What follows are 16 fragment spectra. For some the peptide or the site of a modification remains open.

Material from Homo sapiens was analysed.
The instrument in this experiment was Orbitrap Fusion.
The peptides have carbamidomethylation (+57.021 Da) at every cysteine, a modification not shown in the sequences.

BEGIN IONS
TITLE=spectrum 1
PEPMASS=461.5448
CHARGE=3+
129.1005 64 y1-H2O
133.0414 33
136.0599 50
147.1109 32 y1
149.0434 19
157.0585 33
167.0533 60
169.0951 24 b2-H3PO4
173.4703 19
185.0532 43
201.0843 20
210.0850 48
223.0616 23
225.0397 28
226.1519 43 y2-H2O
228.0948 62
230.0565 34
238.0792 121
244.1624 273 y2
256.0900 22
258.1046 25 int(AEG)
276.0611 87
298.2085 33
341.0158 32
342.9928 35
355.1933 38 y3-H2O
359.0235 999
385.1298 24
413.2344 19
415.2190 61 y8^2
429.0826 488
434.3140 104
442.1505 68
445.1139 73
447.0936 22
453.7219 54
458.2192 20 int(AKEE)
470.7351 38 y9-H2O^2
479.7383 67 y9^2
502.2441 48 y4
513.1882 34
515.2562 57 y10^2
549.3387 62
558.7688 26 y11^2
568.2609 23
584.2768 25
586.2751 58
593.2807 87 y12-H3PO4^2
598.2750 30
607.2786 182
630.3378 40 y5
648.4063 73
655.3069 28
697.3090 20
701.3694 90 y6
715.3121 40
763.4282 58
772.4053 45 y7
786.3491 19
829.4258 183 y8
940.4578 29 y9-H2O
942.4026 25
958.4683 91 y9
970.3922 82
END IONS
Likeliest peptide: VS[Phospho]SAEGAAKEEPK
Probability: 95%
Next best: nothing close
Formula: C54H92N15O25P
Neutral mass: 1381.613 Da
Order not fixed by the main ion series: V1-S2

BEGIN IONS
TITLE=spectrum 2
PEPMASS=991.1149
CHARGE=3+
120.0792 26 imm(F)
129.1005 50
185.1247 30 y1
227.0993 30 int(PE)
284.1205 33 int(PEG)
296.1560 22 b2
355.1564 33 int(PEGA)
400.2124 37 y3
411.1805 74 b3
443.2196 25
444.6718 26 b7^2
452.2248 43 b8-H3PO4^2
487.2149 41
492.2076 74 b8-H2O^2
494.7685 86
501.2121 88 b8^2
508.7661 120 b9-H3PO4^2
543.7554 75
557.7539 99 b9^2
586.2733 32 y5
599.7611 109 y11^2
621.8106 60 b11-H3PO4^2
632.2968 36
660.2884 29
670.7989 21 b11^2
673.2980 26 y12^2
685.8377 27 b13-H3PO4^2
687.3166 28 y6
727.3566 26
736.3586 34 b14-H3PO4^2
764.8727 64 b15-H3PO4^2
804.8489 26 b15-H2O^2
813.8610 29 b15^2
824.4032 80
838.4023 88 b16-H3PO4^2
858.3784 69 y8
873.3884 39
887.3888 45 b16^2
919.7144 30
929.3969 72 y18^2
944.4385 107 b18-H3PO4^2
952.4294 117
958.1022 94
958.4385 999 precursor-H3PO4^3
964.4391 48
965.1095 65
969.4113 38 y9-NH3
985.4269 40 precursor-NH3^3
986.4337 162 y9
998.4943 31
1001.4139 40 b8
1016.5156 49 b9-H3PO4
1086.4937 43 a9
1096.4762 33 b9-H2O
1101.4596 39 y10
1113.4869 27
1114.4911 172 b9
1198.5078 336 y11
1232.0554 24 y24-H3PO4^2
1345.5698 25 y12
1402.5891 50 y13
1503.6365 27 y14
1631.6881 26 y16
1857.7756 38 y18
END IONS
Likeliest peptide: R[Label:13C(6)15N(4)]EDS[Phospho]R[Label:13C(6)15N(4)]GSLIPEGATGFPDQGNTGENTR[Label:13C(6)15N(4)]
Probability: 65%
Next best: R[Label:13C(6)15N(4)]EDSR[Label:13C(6)15N(4)]GS[Phospho]LIPEGATGFPDQGNTGENTR[Label:13C(6)15N(4)] (confidence 35%)
Neutral mass: 2970.323 Da

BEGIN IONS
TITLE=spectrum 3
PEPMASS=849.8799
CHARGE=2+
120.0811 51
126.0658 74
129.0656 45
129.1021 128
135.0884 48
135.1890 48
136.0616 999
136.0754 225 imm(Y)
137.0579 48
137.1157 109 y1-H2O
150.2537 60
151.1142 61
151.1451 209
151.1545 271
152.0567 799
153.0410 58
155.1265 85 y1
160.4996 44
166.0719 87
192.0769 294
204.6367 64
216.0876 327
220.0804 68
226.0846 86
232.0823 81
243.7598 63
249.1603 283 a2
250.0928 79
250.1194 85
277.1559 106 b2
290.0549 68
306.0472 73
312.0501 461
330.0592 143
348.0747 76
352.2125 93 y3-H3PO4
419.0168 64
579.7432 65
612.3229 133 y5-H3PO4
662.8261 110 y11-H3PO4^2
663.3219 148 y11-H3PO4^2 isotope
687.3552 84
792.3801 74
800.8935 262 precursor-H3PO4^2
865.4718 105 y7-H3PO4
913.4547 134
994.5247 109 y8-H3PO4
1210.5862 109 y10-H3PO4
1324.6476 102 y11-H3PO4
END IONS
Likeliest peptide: LYNSEESR[Label:13C(6)15N(4)]PYT[Phospho]NK[Label:13C(6)15N(2)]
Probability: 70%
Next best: LYNSEES[Phospho]R[Label:13C(6)15N(4)]PYTNK[Label:13C(6)15N(2)] (confidence 25%)
Neutral mass: 1697.745 Da

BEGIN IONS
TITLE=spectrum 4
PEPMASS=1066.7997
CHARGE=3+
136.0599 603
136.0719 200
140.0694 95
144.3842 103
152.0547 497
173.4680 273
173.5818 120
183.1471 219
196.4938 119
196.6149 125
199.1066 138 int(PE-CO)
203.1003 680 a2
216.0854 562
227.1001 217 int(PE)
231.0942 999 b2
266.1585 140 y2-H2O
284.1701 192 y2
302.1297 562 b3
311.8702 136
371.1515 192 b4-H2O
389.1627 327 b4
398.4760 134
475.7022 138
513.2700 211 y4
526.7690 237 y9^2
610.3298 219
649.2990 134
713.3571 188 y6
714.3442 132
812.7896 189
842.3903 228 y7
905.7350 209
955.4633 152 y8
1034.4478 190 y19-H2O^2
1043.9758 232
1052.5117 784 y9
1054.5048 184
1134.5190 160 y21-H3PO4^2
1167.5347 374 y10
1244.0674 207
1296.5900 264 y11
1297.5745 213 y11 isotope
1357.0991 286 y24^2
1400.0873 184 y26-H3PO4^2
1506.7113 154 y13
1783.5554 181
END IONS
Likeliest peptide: TEASPESMLS[Phospho]PSHGSNPIEDPLEAETQHK
Probability: 35%
Next best: TEASPESMLSPS[Phospho]HGSNPIEDPLEAETQHK (confidence 30%); TEASPESMLSPSHGS[Phospho]NPIEDPLEAETQHK (confidence 30%)
Neutral mass: 3197.377 Da

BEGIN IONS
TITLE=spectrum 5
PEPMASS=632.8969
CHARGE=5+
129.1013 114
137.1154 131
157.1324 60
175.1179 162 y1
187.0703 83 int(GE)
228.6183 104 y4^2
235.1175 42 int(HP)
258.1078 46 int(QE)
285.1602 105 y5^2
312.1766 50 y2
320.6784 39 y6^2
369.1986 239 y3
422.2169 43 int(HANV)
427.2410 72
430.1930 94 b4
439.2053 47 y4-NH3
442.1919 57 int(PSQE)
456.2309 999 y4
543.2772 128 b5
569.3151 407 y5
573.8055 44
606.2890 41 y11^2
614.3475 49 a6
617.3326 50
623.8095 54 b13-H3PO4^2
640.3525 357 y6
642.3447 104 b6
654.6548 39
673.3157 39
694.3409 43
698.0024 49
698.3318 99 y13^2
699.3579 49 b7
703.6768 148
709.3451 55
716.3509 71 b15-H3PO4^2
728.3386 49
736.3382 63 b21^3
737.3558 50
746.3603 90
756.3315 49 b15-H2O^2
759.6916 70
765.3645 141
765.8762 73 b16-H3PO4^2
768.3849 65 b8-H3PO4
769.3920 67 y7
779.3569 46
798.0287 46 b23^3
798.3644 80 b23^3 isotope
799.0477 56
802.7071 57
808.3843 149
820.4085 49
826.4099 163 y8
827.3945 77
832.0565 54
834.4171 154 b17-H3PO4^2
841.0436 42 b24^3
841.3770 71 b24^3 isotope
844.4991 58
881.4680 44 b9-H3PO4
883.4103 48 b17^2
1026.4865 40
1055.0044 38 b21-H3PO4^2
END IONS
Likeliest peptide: KGEDLVGS[Phospho]LNGGHANVHPSQEQGEALSGHR
Probability: 99%
Next best: nothing close
Formula: C127H203N44O49P
Neutral mass: 3159.448 Da
Order not fixed by the main ion series: K1-D4, S8-H17, P18-S19, Q20-E21

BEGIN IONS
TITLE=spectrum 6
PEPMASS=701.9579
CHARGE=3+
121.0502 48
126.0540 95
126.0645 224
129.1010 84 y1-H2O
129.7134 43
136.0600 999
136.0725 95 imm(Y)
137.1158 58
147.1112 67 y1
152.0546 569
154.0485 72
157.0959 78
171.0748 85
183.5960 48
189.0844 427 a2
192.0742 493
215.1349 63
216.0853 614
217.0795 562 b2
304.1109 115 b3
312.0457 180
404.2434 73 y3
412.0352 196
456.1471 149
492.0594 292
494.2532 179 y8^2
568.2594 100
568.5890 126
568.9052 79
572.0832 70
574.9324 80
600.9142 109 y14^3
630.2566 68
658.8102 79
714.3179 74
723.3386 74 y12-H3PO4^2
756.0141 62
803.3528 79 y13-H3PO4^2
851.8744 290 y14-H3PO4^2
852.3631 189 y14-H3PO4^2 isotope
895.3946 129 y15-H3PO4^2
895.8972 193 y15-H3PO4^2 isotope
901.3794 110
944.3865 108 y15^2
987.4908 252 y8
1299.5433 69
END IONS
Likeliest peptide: SESPCES[Phospho]PYPNEKDKEK
Probability: 99%
Next best: nothing close
Formula: C84H131N22O37PS
Neutral mass: 2102.852 Da
Order not fixed by the main ion series: S1-E2, P4-Y9, P10-D14, K15-E16

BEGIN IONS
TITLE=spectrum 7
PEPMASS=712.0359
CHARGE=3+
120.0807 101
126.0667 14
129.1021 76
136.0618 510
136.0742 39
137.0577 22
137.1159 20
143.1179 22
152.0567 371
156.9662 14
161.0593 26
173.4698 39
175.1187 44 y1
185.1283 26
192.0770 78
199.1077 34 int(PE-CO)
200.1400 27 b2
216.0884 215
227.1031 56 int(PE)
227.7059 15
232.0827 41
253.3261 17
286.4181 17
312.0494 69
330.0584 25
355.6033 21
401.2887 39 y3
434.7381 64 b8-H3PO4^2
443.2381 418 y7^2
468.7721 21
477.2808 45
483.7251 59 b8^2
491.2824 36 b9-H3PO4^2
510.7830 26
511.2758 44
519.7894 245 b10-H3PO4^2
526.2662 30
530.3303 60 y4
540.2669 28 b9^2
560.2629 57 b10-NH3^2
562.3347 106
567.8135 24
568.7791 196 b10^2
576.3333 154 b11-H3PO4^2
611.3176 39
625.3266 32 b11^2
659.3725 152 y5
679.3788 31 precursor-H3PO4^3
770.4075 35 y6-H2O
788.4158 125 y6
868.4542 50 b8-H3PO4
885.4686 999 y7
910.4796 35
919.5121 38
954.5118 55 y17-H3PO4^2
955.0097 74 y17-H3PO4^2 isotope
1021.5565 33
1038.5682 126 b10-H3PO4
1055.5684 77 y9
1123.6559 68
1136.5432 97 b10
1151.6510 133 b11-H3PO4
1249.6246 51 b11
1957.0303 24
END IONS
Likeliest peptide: KAS[Phospho]SRLENLGIPEEELLR
Probability: 50%
Next best: KASS[Phospho]RLENLGIPEEELLR (confidence 45%)
Neutral mass: 2133.086 Da

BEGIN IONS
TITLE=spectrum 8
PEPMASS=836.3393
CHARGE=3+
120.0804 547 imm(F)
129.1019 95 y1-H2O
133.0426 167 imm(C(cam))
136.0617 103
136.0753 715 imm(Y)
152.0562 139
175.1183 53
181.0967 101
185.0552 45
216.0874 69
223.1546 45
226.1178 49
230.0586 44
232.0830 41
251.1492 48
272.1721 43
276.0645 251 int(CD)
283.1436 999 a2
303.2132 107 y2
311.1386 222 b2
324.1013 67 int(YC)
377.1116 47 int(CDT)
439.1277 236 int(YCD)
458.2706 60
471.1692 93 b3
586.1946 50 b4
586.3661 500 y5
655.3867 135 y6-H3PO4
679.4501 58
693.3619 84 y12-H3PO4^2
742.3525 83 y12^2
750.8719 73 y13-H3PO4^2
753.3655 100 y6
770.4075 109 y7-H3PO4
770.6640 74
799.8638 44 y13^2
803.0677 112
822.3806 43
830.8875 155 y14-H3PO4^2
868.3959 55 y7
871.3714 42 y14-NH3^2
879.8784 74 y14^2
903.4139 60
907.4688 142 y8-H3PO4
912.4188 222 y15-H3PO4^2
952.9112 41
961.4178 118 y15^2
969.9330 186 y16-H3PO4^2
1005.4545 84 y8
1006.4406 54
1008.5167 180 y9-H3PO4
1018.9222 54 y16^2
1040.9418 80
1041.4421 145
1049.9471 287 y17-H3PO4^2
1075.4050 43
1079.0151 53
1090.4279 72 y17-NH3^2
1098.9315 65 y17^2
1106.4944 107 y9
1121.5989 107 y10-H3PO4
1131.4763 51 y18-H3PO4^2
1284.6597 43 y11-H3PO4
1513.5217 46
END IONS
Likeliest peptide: FYCDYCDTYLTHDS[Phospho]PSVRK
Probability: 98%
Next best: nothing close
Formula: C106H152N27O38PS2
Neutral mass: 2505.996 Da
Order not fixed by the main ion series: F1-Y2, T8-L10, P15-V17, R18-K19

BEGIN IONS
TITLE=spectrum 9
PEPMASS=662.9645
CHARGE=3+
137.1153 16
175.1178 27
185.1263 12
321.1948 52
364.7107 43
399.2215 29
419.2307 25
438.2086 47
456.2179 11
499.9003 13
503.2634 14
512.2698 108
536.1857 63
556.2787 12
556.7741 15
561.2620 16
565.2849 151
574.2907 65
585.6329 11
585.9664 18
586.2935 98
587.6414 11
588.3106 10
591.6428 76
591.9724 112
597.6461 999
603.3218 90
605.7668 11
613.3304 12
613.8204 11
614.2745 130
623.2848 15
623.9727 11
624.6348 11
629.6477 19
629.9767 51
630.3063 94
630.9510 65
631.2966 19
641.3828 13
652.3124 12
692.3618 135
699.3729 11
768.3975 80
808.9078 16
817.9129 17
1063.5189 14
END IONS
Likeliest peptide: no reliable match
Neutral mass: 1985.872 Da

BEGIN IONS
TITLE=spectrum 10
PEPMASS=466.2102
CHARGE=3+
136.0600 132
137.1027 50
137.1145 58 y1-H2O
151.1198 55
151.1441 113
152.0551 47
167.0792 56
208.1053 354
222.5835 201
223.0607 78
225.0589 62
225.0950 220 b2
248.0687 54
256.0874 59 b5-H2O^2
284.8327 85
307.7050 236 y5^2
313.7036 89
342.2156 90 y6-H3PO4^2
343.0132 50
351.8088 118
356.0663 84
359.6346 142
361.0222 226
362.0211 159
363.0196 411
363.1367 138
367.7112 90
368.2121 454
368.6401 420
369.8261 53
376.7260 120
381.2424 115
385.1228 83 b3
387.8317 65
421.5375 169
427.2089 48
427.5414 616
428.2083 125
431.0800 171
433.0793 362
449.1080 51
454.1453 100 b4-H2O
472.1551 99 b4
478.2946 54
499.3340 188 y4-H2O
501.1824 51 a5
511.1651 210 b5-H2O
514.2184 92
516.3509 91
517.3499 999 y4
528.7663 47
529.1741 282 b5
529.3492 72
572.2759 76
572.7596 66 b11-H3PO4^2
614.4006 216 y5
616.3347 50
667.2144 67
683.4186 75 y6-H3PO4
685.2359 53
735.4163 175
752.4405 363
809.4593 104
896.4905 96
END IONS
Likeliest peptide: HSCSGSS[Phospho]PPR[Label:13C(6)15N(4)]VK[Label:13C(6)15N(2)]
Probability: 95%
Next best: nothing close
Formula: C40[13C]12H88N13[15N]6O21PS
Neutral mass: 1395.609 Da
Order not fixed by the main ion series: H1-S2, S6-S7, P9-K12

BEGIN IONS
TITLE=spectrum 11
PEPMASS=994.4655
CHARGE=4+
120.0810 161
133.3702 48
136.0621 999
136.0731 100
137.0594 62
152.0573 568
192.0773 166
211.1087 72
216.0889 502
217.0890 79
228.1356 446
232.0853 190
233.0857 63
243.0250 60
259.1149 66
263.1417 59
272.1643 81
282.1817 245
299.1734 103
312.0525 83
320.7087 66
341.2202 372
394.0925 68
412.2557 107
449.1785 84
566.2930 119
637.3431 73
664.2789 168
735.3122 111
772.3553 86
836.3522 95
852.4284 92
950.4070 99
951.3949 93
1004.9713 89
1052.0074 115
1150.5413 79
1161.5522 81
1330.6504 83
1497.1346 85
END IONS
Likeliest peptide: not identified
Neutral mass: 3973.833 Da

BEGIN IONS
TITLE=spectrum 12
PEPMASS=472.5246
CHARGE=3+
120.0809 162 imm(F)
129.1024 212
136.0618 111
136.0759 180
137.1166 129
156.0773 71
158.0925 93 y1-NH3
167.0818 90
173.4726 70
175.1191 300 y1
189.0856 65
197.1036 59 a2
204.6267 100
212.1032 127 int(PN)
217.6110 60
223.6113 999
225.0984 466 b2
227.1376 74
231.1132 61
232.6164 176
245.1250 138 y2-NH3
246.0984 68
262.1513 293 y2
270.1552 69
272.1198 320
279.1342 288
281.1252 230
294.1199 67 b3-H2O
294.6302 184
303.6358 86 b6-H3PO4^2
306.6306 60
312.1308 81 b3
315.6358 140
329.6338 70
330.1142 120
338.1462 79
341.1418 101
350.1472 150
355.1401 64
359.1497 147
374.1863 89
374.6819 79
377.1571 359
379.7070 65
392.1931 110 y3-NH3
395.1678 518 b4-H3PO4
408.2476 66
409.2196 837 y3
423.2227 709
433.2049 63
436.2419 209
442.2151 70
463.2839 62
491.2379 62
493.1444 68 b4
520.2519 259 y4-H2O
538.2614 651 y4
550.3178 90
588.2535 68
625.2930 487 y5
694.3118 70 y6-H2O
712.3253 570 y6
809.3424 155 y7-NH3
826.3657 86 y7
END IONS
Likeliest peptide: HSST[Phospho]PNSSEFSR
Probability: 75%
Next best: HSS[Phospho]TPNSSEFSR (confidence 20%)
Neutral mass: 1414.552 Da

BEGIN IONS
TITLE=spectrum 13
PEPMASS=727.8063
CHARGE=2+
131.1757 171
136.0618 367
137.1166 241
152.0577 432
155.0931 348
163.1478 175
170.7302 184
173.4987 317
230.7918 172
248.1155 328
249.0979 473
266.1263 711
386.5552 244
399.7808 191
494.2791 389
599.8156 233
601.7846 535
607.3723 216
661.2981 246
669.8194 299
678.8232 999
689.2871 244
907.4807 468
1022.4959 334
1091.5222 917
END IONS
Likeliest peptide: unidentified
Neutral mass: 1453.598 Da

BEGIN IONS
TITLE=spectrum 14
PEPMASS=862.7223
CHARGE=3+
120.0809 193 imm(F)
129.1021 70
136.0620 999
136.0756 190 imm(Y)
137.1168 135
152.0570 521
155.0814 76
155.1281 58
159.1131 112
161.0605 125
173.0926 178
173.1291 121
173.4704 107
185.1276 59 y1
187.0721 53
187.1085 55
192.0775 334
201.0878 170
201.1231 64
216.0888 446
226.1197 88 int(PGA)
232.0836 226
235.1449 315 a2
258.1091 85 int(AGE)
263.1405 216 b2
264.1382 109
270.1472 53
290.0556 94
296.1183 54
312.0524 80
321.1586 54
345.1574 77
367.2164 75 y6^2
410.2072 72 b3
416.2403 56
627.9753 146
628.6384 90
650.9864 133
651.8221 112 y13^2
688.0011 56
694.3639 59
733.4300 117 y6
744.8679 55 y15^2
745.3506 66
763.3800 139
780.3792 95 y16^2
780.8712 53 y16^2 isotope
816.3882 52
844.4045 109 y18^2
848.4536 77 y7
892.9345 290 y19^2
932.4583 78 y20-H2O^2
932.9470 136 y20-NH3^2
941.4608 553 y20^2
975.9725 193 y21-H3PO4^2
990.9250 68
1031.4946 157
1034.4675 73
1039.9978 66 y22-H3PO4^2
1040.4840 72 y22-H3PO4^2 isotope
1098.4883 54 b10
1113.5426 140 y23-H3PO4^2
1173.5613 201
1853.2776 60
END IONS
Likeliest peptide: VYFQS[Phospho]PPGAAGEGPGGADDEGPVR[Label:13C(6)15N(4)]R[Label:13C(6)15N(4)]
Probability: 99%
Next best: nothing close
Formula: C95[13C]12H161N24[15N]8O40P
Neutral mass: 2585.145 Da
Order not fixed by the main ion series: V1-Y2, Q4-S5, G8-A9, G11-E12, G13-D18, E20-R24

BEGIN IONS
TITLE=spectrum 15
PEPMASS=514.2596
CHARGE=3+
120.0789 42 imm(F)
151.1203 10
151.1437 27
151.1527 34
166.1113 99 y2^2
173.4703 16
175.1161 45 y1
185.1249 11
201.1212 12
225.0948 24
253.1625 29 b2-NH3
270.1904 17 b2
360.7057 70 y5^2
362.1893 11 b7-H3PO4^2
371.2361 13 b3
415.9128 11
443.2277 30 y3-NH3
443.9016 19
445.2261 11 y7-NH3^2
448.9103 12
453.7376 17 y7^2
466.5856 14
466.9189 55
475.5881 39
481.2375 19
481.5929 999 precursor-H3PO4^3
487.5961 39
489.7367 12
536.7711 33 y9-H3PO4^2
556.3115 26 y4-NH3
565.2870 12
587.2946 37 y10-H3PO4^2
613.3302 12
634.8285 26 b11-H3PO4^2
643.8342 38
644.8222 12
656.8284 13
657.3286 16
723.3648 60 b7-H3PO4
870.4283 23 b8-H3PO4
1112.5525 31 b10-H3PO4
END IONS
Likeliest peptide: IRTPS[Phospho]GEFLERR
Probability: 95%
Next best: nothing close
Formula: C63H106N21O22P
Neutral mass: 1539.757 Da
Order not fixed by the main ion series: I1-R2, P4-S5, G6-E7, F8-E10

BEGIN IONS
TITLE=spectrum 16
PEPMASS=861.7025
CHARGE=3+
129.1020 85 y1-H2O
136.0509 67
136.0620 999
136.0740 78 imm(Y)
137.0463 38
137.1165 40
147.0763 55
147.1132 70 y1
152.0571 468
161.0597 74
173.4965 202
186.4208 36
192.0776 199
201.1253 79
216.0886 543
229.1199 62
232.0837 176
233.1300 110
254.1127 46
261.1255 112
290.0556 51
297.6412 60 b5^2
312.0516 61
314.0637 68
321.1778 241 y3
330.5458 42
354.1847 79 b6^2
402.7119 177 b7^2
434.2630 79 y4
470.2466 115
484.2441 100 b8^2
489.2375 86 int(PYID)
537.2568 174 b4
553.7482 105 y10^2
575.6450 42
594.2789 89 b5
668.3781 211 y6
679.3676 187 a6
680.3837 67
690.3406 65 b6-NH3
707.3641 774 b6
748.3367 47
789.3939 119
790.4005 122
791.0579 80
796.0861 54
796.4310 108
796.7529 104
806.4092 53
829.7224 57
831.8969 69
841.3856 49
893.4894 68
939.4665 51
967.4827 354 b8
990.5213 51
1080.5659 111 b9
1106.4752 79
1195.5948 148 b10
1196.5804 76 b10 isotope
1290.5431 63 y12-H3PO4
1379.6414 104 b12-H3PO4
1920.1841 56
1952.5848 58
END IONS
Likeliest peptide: RHQDGLPYIDDS[Phospho]PSSS[Phospho]PHLSSK
Probability: 65%
Next best: RHQDGLPYIDDS[Phospho]PS[Phospho]SSPHLSSK (confidence 15%); RHQDGLPYIDDS[Phospho]PSS[Phospho]SPHLSSK (confidence 15%)
Neutral mass: 2582.086 Da